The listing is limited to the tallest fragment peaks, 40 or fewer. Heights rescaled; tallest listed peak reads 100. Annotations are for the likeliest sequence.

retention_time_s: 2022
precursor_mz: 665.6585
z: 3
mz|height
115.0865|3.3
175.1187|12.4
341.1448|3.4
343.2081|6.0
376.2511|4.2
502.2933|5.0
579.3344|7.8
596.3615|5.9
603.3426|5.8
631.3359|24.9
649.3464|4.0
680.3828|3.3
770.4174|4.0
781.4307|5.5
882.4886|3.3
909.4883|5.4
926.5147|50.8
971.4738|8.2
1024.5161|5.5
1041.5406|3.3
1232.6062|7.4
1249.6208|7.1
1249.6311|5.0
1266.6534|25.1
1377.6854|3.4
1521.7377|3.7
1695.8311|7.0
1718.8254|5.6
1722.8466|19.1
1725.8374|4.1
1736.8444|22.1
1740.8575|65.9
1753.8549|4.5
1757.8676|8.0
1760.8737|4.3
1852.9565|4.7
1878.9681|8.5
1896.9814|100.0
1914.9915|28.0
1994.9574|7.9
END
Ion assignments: y1 (175.1187), y3 (343.2081), y5 (596.3615), y9 (926.5147), y10 (1041.5406), y12 (1266.6534), b1 (376.2511), y5-NH3 (579.3344), y6-NH3 (680.3828), y7-NH3 (781.4307), y9-NH3 (909.4883), y10-NH3 (1024.5161), y12-NH3 (1249.6311), y13-H2O (1377.6854), y15-H3PO4 (1521.7377), b3-H3PO4 (502.2933), b4-H3PO4 (631.3359), b7-H3PO4 (971.4738), parent (1994.9574), int PQD (341.1448)
Peptide candidates: {"(tmtpro)-AGS(ph)EPQDGATTPRPAR": "near certain, 99%"}
Elemental formula: C73[13C]7H133N24[15N]2O31P
Monoisotopic mass: 1993.9543 Da
Cleavages seen: 7 of 15
From protein: RNA binding protein fox-1 homolog 1 (Rbfox1, A0A8I5ZK82)
Position in protein: 40-55
Organism: Rattus norvegicus
Order not shown by the fragments: G2-E4, P5-Q6, G8-T11, P12-R13, P14-A15

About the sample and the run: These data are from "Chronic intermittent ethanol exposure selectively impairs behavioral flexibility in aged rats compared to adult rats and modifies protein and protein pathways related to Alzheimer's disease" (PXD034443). Species sampled: Rattus norvegicus. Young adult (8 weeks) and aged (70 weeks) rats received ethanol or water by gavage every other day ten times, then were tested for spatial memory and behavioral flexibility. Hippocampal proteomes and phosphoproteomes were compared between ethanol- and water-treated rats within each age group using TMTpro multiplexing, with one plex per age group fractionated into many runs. Recorded for this sample: material: hippocampus; time: aged (70 weeks old at start); extract: phosphopeptide enrichment; tmt mix: ethanol gavage and water gavage rats; fraction: 11. The peptides come from proteins digested with trypsin. Measurements were performed with Q Exactive HF as the instrument.